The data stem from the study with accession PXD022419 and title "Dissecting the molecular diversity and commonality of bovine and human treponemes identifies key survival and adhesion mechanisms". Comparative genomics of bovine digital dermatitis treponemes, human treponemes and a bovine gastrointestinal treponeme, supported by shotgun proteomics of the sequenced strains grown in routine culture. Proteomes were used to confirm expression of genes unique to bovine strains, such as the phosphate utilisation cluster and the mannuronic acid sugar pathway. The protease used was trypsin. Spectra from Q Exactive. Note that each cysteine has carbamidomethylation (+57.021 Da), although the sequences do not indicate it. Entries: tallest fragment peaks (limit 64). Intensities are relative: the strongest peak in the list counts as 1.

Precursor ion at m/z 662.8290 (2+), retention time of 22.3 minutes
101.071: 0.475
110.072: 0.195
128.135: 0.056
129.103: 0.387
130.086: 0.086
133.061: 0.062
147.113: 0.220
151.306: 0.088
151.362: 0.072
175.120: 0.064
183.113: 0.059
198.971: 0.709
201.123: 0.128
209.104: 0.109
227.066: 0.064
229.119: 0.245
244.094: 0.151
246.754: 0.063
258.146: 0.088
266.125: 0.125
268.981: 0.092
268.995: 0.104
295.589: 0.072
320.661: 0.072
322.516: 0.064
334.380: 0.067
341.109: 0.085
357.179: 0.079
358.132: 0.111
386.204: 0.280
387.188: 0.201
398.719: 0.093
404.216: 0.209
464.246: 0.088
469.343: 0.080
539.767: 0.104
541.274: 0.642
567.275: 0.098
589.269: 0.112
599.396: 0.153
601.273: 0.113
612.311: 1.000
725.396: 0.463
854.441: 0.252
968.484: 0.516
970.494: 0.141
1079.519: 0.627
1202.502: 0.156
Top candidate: LDQNEIAHQEK
Assignment confidence: very strong, 99%
Calculated mass: 1323.6419 Da
Explained intensity: 69%
Backbone bonds with an ion: 8 of 10
Protein match: Nucleic acid-binding protein (FUT82_13300, A0A0B7GRU6)
Observed mass: 1323.643 Da
Order taken from the database: L1-D2, Q9-E10
Peak annotations: 147.113 is y_1, 404.216 is y_3, 541.274 is y_4, 612.311 is y_5, 725.396 is y_6, 854.441 is y_7, 968.484 is y_8, 229.119 is b_2, 357.179 is b_3, 129.103 is y_1-H2O, 130.086 is y_1-NH3, 258.146 is y_2-H2O, 386.204 is y_3-H2O, 387.188 is y_3-NH3, 1079.519 is y_9-NH3, 539.767 is y_9-H2O^2, 201.123 is a_2, 209.104 is AH internal, 244.094 is DQ internal, 266.125 is HQ internal, 101.071 is imm(Q), 110.072 is imm(H)